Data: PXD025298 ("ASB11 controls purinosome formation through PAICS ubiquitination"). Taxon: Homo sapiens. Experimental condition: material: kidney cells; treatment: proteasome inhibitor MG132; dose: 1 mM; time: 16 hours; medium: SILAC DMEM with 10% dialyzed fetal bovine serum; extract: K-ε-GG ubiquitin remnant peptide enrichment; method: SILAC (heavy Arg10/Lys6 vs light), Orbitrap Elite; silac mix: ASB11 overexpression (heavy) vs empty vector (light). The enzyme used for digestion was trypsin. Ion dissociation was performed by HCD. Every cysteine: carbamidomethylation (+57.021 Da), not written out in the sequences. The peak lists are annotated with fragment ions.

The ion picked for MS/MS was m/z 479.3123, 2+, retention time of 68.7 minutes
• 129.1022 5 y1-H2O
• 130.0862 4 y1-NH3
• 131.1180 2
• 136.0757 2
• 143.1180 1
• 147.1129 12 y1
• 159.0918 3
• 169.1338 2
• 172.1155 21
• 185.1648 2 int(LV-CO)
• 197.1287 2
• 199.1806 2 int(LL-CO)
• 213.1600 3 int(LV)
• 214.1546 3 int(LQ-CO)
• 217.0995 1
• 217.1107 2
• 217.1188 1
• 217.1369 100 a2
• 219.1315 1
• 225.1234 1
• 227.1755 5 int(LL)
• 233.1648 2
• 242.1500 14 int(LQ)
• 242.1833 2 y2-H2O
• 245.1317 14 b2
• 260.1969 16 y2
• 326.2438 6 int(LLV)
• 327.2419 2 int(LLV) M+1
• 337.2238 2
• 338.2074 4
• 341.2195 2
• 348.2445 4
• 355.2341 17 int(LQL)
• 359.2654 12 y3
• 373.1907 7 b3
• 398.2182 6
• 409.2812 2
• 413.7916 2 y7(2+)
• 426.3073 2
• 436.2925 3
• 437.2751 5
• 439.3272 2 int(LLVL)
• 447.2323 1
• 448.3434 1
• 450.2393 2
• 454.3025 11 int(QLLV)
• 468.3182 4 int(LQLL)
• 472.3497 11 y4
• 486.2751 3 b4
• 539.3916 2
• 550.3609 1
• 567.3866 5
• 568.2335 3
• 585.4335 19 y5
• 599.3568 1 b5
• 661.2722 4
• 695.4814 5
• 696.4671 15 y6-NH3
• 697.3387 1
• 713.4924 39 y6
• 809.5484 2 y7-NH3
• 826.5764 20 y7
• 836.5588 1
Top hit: MLQLLVLK, confident, 99%
Modified residues: none
Chemical formula: C45H84N10O10S
Intensity explained: 79%
Bond coverage: 7 of 7
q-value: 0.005
Order not shown by the fragments: none